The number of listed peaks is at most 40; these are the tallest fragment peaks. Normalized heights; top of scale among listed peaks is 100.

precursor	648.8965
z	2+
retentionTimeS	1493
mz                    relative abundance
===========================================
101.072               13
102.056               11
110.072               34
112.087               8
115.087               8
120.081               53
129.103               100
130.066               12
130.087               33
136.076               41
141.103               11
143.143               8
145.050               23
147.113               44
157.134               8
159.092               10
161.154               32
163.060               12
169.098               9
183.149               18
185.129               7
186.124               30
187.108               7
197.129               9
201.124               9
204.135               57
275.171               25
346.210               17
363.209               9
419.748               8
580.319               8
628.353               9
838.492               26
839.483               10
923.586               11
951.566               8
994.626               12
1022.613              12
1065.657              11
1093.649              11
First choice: RPGLFGPLLAAGK (near certain, 99%)
Theoretical neutral mass: 1295.7714 Da
Precursor mass error: +5.4 ppm
Intensity explained: 63%
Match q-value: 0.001
Protein: Putative 2-hydroxy-6-ketonona-2,4-dienedioate hydrolase (NITMOv2_1094, A0A0K2G9B0)
Protein positions: 206-218
Neutral mass: 1295.778 Da
Order not shown by the fragments: R1-G6
Annotation: 112.087 -> imm. R-NH3, 120.081 -> imm. F, 129.103 -> y1-H2O, 130.087 -> y1-NH3, 147.113 -> y1, 157.134 -> LA-CO internal, 185.129 -> LA internal, 186.124 -> y2-H2O, 187.108 -> y2-NH3, 204.135 -> y2, 275.171 -> y3, 346.210 -> y4, 363.209 -> b7(2+), 419.748 -> b8(2+), 628.353 -> b6, 838.492 -> b8, 923.586 -> a9, 951.566 -> b9, 1022.613 -> b10, 1065.657 -> a11, 1093.649 -> b11

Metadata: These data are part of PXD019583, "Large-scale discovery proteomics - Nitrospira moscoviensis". The analysed material came from Nitrospira moscoviensis. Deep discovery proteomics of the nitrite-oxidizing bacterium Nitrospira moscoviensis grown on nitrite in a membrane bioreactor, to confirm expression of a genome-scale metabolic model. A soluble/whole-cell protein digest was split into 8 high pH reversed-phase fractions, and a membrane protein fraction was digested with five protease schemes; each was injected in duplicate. Conditions of this sample: strain: M-1; genome: NZ_CP011801.1; material: cells; medium: NOB mineral salts medium with nitrite; setting: membrane bioreactor, steady state; extract: membrane protein fraction (DDM solubilised). The protein sample was treated with trypsin for digestion. The measurements were made on Q Exactive.